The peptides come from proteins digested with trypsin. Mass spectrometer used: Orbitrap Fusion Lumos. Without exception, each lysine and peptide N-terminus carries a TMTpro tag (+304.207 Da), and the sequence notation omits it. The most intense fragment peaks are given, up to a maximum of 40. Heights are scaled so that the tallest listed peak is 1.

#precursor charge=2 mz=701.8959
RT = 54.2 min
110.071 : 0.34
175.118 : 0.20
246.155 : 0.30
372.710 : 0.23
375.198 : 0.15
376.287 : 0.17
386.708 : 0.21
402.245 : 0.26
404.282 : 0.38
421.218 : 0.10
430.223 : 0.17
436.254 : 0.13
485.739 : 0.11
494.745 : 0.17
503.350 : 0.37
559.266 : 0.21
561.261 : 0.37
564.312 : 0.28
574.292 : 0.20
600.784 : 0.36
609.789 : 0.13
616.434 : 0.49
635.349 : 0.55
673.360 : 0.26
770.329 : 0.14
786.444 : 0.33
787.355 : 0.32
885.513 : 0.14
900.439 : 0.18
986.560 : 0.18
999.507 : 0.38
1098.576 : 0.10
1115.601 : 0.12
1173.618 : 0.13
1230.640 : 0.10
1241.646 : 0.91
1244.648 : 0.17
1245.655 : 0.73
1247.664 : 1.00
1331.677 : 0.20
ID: VVLPEGEEAR
Certainty: 0.99
Runners-up: n/a
Modified residues: only the fixed ones
Share of listed intensity explained: 31%
Bonds covered: 7 of 9
Residues whose order the peaks leave open: P4-E5, G6-E7
Assigned peaks:
* 175.118 = y(1)
* 246.155 = y(2)
* 375.198 = y(3)
* 376.287 = a(1)
* 404.282 = b(1)
* 503.350 = b(2)
* 561.261 = y(5)
* 616.434 = b(3)
* 770.329 = y(7)-NH3
* 787.355 = y(7)
* 900.439 = y(8)
* 999.507 = y(9)
Probable second peptide in the scan: MQAHSEETVIVGDNLR [z=3] - y(3) 402.245, b(2) 564.312, y(5) 574.292, b(3) 635.349, y(6) 673.360, y(7) 786.444, y(8) 885.513, y(9) 986.560, y(10) 1115.601, y(11) 1244.648, y(12) 1331.677